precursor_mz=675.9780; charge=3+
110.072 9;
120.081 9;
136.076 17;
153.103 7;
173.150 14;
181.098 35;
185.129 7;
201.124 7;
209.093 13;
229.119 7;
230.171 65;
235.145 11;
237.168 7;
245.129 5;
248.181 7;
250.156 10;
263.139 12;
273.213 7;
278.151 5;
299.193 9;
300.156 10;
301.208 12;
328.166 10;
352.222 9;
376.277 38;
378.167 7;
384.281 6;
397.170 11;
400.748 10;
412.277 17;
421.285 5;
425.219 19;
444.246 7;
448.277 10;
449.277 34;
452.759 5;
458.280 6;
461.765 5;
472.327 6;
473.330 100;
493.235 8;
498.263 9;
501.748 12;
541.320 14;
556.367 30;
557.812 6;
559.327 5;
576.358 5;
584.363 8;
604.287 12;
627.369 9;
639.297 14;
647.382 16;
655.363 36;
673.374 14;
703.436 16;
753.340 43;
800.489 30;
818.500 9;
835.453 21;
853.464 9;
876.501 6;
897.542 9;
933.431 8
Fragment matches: 376.277: y1 +K(+229.16) | 473.330: y2 +P | 237.168: y2++ | 498.263: y6++ | 397.170: b1 +(+229.16)-S(+79.97) | 639.297: b3 +LE | 753.340: b4 +N | 556.367: y3-H3PO4 | 703.436: y4-H3PO4 | 352.222: y4-H3PO4++ | 800.489: y5-H3PO4 | 400.748: y5-H3PO4++ | 897.542: y6-H3PO4 | 449.277: y6-H3PO4++ | 412.277: b2-H3PO4 | 541.320: b3-H3PO4 | 655.363: b4-H3PO4 | 933.431: b6-H3PO4 | 245.129: int(PF) | 120.081: F immonium | 230.171: tag ion
First choice: (+229.16)-S(+79.97)LENPT(+79.97)PPFT(+79.97)PK(+229.16)
Certainty: 99%
Modifications: a TMT 6/10/11-plex tag on the N-terminus, phosphorylation on S1, phosphorylation on T6, phosphorylation on T10 and a TMT 6/10/11-plex tag on K12
Elemental formula: C77[13C]8H137N16[15N]2O32P3
Error: +2.6 ppm
Intensity explained: 55%
Neutral mass: 2024.912 Da

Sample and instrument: Sample origin: Mus musculus.